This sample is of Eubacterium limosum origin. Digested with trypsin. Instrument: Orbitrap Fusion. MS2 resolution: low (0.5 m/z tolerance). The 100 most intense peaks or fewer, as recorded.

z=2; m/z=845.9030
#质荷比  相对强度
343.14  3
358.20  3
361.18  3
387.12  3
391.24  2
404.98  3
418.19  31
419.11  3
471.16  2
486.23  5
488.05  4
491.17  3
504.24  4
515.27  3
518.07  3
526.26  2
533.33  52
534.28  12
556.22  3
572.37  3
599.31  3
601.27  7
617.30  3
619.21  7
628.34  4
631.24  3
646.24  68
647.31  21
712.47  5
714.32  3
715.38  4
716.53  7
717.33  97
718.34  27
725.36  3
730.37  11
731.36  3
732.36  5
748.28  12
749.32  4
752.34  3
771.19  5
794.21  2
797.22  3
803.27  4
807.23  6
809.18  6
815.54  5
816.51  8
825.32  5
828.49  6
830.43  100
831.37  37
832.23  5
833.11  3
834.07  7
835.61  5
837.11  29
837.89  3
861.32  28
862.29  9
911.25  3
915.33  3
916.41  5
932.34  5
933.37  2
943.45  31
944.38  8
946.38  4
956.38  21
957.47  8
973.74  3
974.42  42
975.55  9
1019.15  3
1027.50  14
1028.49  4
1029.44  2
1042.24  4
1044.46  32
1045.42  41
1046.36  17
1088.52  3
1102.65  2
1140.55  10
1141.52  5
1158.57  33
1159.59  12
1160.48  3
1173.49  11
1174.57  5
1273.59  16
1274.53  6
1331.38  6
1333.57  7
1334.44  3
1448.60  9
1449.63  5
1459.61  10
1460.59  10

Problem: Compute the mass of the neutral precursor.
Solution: Take the m/z, subtract 1.00728, multiply what remains by 2, and you get 1689.791 Da.

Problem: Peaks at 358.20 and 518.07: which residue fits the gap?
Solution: A residue mass of 160.03, that of cysteine (C) with carbamidomethylation, matches the observed gap of 159.87.

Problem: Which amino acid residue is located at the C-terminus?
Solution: Arginine, i.e. R.

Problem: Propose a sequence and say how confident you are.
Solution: LEDC[Carbamidomethyl]ETILALDGEGR
Conf.: near certain

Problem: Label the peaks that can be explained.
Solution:
361.18 y3
418.19 y4
533.33 y5
646.24 y6
717.33 y7
830.43 y8
943.45 y9
1044.46 y10
1173.49 y11
1333.57 y12
1448.60 y13
358.20 b3
518.07 b4
748.28 b6
861.32 b7
974.42 b8
1045.42 b9
1158.57 b10
1273.59 b11
1459.61 b13
343.14 y3-H2O
515.27 y5-H2O
628.34 y6-H2O
730.37 b6-H2O
956.38 b8-H2O
1140.55 b10-H2O
619.21 a5
1027.50 b9-H2O or y10-NH3
837.11 precursor-H2O 2+
419.11 y4 13C
534.28 y5 13C
718.34 y7 13C
731.36 b6-H2O 13C
749.32 b6 13C
831.37 y8 13C
862.29 b7 13C
944.38 y9 13C
957.47 b8-H2O 13C
975.55 b8 13C
1046.36 b9 13C
1141.52 b10-H2O 13C
1159.59 b10 13C
1174.57 y11 13C
1274.53 b11 13C
1334.44 y12 13C
1449.63 y13 13C
1460.59 b13 13C

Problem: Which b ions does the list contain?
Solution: b3, b4, b6, b7, b8, b9, b10, b11 and b13.